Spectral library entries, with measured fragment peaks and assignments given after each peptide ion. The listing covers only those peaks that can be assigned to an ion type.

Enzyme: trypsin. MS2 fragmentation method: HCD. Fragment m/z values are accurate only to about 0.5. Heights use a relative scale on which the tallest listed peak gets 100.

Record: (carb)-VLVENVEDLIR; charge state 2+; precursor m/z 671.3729
* (143.05 34) "b1"
* (175.08 26) "y1"
* (228.22 18) "a2"
* (256.14 57) "b2"
* (355.11 22) "b3"
* (401.19 42) "y3"
* (516.28 37) "y4"
* (645.34 17) "y5"
* (858.41 37) "y7"
* (859.49 23) "y7 iso1"
* (969.42 15) "y8-H2O"
* (987.49 100) "y8"
* (988.42 40) "y8 iso1"
* (1086.55 53) "y9"
Confidence: probable

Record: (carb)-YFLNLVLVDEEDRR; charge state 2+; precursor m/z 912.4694
* (157.12 53) "y1-H2O"
* (175.07 69) "y1"
* (207.12 44) "b1"
* (314.19 44) "y2-NH3"
* (331.20 75) "y2"
* (354.08 100) "b2"
* (429.15 60) "y3-NH3"
* (467.31 57) "b3"
* (581.07 57) "b4"
* (622.31 48) "y10^2"
* (694.45 68) "b5"
* (704.39 48) "y5"
* (793.21 54) "b6"
* (904.42 81) "precursor-NH3^2"
* (1014.45 41) "y8-NH3"
* (1130.54 55) "y9"
Confidence: probable

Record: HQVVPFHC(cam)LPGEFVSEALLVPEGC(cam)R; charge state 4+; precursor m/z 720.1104
* (175.11 8) "y1"
* (249.07 10) "b2-NH3"
* (266.03 17) "b2"
* (365.19 13) "b3"
* (392.17 22) "y3"
* (464.15 14) "b4"
* (503.11 8) "y4-H2O or b8^2"
* (521.14 11) "y4"
* (559.69 8) "b9^2"
* (618.29 100) "y5"
* (619.21 17) "y5 iso1"
* (701.19 37) "b12^2"
* (717.25 43) "y6"
* (754.30 8) "b20^3"
* (775.35 34) "b13^2"
* (824.27 46) "b14^2"
* (830.35 26) "y7"
* (923.36 13) "b16-H2O^2"
* (1118.47 43) "b9"
* (1119.51 12) "b9 iso1"
Confidence: secure